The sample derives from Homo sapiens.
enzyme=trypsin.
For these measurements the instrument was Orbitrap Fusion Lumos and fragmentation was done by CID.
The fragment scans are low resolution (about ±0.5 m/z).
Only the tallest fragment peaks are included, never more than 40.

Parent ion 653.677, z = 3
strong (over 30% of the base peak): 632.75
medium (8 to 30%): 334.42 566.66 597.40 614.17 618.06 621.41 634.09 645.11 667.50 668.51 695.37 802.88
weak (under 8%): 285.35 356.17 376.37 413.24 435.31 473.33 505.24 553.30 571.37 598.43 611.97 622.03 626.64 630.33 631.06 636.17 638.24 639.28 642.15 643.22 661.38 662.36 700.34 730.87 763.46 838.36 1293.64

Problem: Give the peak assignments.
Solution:
ion	m/z
b3	285.35
y4^2+	334.42
b4	356.17
y1	376.37
b5	413.24
y2	473.33
y10^2+	566.66
b7	571.37
y11^2+	630.33
y4	667.50
y4 isotope	668.51
b16^2+ or y12^2+	695.37
b8	700.34
y15^2+	802.88
y16^2+	838.36

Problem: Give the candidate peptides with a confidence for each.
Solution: (+42.01)-GNAAGSAEQPAGPAAPPPK(+229.16)
Confidence: 0.99

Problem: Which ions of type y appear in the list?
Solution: y1, y2, y4, y10, y11, y15 and y16.

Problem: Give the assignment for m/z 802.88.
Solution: The ion y15^2+ gives the peak at m/z 802.88; it corresponds to the last 15 residues (GSAEQPAGPAAPPPK), charge 2+.